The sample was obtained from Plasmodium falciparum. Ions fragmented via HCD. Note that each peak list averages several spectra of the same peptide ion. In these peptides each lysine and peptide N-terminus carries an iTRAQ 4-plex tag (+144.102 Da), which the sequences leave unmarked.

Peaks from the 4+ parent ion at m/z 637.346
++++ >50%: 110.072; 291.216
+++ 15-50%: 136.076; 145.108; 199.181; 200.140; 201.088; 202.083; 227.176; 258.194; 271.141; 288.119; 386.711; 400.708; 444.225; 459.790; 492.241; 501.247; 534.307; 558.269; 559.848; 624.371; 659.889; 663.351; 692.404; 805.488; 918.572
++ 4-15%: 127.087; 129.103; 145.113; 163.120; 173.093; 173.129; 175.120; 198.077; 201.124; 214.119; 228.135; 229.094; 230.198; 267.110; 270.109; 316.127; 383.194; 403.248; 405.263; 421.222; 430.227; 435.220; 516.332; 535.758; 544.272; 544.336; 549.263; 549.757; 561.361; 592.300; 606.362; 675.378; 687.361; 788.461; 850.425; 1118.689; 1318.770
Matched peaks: y1 +K (291.22), y3 +NR (561.36), y4 +M (692.40), y5 +I (805.49), y5++ (403.25), y6 +L (918.57), y6++ (459.79), y7++ +I (516.33), y8 +S (1118.69), y8++ (559.85), y9++ +E (624.37), y10 +A (1318.77), y10++ (659.89), b1 +I (258.19), b2 +F (405.26), b3 +E (534.31), b4 +E (663.35), b5++ +H (400.71), b6++ +S (444.23), b7++ +N (501.25), b8++ +N (558.27), y3-NH3 (544.34), y4-NH3 (675.38), y5-NH3 (788.46), b6-H2O++ (435.22), b7-H2O++ (492.24), b8-H2O++ (549.26), b8-NH3++ (549.76), a1 (230.20), int. AE-CO (173.09), int. SI-CO (173.13), int. IL-CO (199.18), int. NI-CO (200.14), int. AE (201.09), int. SI (201.12), int. SN (202.08), int. IL (227.18), int. NI (228.14), int. NN (229.09), int. EH (267.11), int. AES-H2O (270.11), int. AES (288.12), int. SNN (316.13), immonium H (110.07), tag ion (145.11)
Putative peptide: IFEEHSNNIAESILIMNRK
Certainty: 99%
PTMs: only the fixed ones | Chemical formula: C106[13C]6H184N30[15N]2O33S | Share of listed intensity explained: 81% | Bonds covered: 17 of 18 | Order taken from the database: N17-R18